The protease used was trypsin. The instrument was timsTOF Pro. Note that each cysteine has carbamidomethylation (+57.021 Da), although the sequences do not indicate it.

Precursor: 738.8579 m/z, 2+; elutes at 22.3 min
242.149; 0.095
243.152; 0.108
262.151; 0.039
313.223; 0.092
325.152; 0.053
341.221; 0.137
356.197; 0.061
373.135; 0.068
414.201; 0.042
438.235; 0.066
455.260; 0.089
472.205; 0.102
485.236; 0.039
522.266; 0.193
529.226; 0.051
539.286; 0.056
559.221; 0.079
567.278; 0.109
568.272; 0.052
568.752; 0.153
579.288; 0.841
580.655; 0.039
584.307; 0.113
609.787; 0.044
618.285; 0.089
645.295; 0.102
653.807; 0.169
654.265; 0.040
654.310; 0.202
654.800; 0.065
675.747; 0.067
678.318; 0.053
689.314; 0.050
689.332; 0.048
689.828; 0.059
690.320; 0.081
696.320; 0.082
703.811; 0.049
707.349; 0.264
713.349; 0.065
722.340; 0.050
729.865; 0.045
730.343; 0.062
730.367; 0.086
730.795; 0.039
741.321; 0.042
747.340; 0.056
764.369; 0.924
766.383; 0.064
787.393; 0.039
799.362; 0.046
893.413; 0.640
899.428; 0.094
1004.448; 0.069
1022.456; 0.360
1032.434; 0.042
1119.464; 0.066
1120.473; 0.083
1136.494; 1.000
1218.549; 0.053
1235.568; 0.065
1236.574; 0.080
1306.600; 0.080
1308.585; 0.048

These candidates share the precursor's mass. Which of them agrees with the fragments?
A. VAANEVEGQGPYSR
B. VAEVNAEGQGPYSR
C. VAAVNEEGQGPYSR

C

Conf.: 99%
Annotation: b3 at 242.149, y2 at 262.151, a4 at 313.223, b4 at 341.221, int. NEE at 373.135, int. AVNE at 414.201, b5-NH3 at 438.235, b5 at 455.260, int. VNEE at 472.205, y4 at 522.266, b6-NH3 at 567.278, y10^2 at 568.752, y5 at 579.288, b6 at 584.307, y11^2 at 618.285, y12-NH3^2 at 645.295, y12^2 at 653.807, y12^2 M+1 at 654.310, y13^2 at 689.332, y13^2 M+1 at 689.828, y6-NH3 at 690.320, b7-NH3 at 696.320, y6 at 707.349, b7 at 713.349, p-H2O^2 at 729.865, p-NH3^2 at 730.343, y7-NH3 at 747.340, y7 at 764.369, y8 at 893.413, y9-H2O at 1004.448, y9 at 1022.456, y10-NH3 at 1119.464, y10-NH3 M+1 at 1120.473, y10 at 1136.494, y11-NH3 at 1218.549, y11 at 1235.568, y11 M+1 at 1236.574, y12 at 1306.600